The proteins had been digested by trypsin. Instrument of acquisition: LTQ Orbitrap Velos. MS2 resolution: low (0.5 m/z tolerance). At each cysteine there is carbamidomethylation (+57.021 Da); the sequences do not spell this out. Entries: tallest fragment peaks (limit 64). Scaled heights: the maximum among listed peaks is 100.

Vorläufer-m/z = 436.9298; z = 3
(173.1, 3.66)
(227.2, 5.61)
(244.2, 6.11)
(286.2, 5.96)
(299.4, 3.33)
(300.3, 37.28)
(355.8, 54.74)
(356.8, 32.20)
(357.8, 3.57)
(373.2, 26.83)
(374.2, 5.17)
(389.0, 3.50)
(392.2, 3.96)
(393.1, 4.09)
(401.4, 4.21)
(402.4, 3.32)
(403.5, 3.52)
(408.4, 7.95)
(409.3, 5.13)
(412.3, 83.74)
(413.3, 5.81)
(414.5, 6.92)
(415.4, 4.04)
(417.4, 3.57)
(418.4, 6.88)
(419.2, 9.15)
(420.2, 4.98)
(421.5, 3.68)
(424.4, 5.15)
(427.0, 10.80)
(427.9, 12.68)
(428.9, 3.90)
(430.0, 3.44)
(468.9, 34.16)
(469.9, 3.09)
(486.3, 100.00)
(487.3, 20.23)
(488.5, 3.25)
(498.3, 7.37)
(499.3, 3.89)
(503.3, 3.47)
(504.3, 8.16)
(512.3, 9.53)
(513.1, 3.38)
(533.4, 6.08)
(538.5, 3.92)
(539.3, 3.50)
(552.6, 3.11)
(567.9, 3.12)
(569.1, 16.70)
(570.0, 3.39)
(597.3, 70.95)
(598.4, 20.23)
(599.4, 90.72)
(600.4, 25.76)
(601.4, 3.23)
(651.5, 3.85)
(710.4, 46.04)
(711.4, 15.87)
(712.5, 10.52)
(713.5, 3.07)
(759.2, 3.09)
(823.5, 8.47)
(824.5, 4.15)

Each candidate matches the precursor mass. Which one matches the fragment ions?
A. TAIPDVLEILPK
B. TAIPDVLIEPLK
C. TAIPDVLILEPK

The answer is C.

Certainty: 99%
Fragment annotation: 173.1 (b2) | 227.2 (y2-NH3) | 244.2 (y2) | 286.2 (b3) | 300.3 (y5++) | 355.8 (b7++) | 373.2 (y3) | 374.2 (y3 iso1) | 412.3 (b8++) | 468.9 (b9++) | 486.3 (y4) | 487.3 (y4 iso1) | 498.3 (b5) | 512.3 (y9++) | 533.4 (b10++) | 569.1 (y10++) | 597.3 (b6) | 598.4 (b6 iso1) | 599.4 (y5) | 600.4 (y5 iso1) | 710.4 (b7) | 711.4 (b7 iso1) | 823.5 (b8) | 824.5 (b8 iso1)